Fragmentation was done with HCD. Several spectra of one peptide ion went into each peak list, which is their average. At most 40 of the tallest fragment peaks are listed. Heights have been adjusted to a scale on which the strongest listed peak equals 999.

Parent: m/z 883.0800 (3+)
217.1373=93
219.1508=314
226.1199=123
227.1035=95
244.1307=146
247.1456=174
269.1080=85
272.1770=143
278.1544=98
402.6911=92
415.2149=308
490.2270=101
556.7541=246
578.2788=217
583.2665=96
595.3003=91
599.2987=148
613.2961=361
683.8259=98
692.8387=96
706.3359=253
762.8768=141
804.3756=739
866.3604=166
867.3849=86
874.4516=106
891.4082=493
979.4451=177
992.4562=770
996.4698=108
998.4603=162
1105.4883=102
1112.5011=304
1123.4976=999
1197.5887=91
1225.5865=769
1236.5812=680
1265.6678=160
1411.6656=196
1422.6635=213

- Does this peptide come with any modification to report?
  No modifications to list.

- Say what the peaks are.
  278.1544: y2 +MK | 415.2149: y3 +H | 578.2788: y4 +Y | 804.3756: y6 +PE | 402.6911: y6++ | 891.4082: y7 +S | 992.4562: y8 +T | 1123.4976: y9 +M | 1236.5812: y10 +L | 1422.6635: y11 +W | 247.1456: b2 +FV | 595.3003: b6 | 998.4603: b10 | 1112.5011: b11 +N | 556.7541: b11++ | 1225.5865: b12 +L | 613.2961: b12++ | 1411.6656: b13 +W | 706.3359: b13++ | 762.8768: b14++ +L | 1105.4883: y9-H2O | 219.1508: a2 | 1197.5887: a12 | 227.1035: int. PE | 269.1080: int. HM

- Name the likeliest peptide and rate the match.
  {"FVGPGHSQGMNLWLMTSPEYHMK": "99%"}

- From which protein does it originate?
  Elongation factor P--(R)-beta-lysine ligase (epmA, P0A8N7), residues 60 to 82.

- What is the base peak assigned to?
  m/z 1123.4976 = y9; the last 9 residues (MTSPEYHMK), charge 1+.

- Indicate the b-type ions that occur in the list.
  b2, b6, b10, b11, b12, b13 and b14.

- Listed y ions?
  y2, y3, y4, y6, y7, y8, y9, y10 and y11.